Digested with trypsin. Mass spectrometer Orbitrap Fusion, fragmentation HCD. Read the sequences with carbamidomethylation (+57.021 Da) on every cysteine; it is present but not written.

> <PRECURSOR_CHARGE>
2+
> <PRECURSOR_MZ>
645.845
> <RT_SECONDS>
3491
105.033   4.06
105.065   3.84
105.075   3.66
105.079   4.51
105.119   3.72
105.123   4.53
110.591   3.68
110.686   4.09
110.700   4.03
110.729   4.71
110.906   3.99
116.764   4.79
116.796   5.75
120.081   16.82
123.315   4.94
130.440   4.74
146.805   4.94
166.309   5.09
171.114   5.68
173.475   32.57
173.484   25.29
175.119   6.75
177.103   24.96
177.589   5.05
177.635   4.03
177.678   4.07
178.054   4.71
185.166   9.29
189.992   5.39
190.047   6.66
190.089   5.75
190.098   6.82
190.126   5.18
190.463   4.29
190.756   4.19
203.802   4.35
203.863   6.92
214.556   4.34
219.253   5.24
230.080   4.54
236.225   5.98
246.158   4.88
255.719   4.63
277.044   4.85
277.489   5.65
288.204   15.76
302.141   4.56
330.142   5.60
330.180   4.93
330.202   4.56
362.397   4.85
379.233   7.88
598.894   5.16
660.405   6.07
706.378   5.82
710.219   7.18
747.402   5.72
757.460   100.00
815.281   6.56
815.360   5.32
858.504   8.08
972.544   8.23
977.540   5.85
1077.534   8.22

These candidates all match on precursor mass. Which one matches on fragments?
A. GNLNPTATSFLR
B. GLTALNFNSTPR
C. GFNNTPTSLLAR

C, that is, GFNNTPTSLLAR. Matches (b and y ions) = 2 for A, 2 for B and 7 for C.

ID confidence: 99%
Peak labels:
  175.119 y1 +R
  246.158 y2 +A
  660.405 y6
  757.460 y7 +P
  379.233 y7^2
  858.504 y8 +T
  972.544 y9 +N
  177.103 a2
  330.142 internal NNT
  120.081 F immonium